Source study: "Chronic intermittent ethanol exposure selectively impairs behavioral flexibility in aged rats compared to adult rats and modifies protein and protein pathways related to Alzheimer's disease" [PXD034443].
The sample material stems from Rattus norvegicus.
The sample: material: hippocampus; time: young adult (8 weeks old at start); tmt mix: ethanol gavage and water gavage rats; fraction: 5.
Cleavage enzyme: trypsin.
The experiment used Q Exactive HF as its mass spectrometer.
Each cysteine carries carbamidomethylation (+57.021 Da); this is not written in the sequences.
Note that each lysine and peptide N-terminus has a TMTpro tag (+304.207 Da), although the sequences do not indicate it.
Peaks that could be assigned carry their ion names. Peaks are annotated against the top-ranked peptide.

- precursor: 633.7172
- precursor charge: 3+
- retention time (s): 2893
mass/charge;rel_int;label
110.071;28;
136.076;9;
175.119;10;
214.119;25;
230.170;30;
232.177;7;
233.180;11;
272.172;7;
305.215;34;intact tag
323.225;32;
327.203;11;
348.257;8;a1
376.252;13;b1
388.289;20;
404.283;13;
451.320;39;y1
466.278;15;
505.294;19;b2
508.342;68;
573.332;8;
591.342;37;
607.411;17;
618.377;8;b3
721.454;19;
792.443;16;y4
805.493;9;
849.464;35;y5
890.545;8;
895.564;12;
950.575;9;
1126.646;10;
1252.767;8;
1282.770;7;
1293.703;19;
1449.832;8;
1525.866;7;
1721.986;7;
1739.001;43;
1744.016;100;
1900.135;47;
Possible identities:
1) AEIKGPEDK 99%
Modified residues: only the fixed ones
Mass error: +0.2 ppm
Backbone bonds with an ion: 6 of 8
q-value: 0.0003
Precursor neutral mass: 1898.130 Da
Order not fixed by the main ion series: P6-D8